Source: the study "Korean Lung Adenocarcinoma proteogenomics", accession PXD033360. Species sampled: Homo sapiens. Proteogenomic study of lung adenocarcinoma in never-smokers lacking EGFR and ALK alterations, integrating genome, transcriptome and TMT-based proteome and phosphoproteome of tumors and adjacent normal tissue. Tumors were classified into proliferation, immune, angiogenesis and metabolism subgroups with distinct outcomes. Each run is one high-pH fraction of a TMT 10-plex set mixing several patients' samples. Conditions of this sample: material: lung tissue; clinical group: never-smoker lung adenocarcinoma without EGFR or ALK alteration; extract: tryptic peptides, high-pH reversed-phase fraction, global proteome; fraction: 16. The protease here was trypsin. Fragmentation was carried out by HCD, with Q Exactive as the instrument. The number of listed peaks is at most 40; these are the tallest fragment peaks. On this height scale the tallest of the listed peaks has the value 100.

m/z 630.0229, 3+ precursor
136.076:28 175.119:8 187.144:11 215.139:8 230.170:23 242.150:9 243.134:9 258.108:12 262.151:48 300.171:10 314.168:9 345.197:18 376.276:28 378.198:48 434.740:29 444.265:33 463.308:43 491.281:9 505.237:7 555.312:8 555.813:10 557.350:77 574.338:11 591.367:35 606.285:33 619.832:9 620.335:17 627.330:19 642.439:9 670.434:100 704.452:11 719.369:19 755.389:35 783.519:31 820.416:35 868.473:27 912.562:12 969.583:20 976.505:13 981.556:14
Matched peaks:
m/z 175.119: y1
m/z 262.151: y2
m/z 505.237: y4
m/z 606.285: y5
m/z 719.369: y6
m/z 820.416: y7
m/z 976.505: y9
m/z 345.197: b1
m/z 444.265: b2
m/z 557.350: b3
m/z 670.434: b4
m/z 783.519: b5
m/z 912.562: b6
m/z 969.583: b7
m/z 642.439: a4
m/z 187.144: int. TL-CO
m/z 215.139: int. TL
m/z 243.134: int. LE
m/z 230.170: cleaved tag
Proposed peptide: [TMT6plex]-DVLLLEGVTLTQDSR 0.99
Modifications: a TMT 6/10/11-plex tag on the N-terminus
Bond coverage: 13 of 14